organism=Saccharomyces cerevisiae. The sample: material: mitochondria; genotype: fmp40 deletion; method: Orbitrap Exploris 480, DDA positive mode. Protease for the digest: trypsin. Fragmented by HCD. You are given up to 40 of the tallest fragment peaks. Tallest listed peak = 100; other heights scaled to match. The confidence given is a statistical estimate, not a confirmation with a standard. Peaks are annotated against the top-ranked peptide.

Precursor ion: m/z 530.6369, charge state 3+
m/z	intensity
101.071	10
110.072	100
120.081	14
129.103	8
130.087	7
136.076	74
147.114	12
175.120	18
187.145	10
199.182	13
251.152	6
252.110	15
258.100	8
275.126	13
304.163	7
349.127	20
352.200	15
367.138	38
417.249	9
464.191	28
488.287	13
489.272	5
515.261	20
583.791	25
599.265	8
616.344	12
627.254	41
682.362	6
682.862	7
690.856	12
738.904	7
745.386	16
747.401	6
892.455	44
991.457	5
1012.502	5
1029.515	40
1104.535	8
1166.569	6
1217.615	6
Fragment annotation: imm(Y) = 136.076 | a2 = 199.182 | y1 = 147.114 | imm(Q) = 101.071 | y3(2+) = 187.145 | y1-H2O = 129.103 | y11(2+) M+1 = 682.862 | y1-NH3 = 130.087 | y12(2+) = 738.904 | y11(2+) = 682.362 | b10 = 1217.615
Peptide call: ILQYADREIDLIK
Confidence: 90%
PTMs: none; Monoisotopic mass: 1588.8825 Da; Source protein: Tyrosine--tRNA ligase, mitochondrial (MSY1, P48527); Species: Saccharomyces cerevisiae; Order not shown by the fragments: Q3-D10
Probably mixed in: HNDPYITIHHFEQAIER (4+), giving y1 = 175.120 | b2 = 252.110 | y2 = 304.163 | b3 = 367.138 | b4 = 464.191 | y5 = 616.344 | b5 = 627.254 | y6 = 745.386 | y7 = 892.455 | y8 = 1029.515 | y9 = 1166.569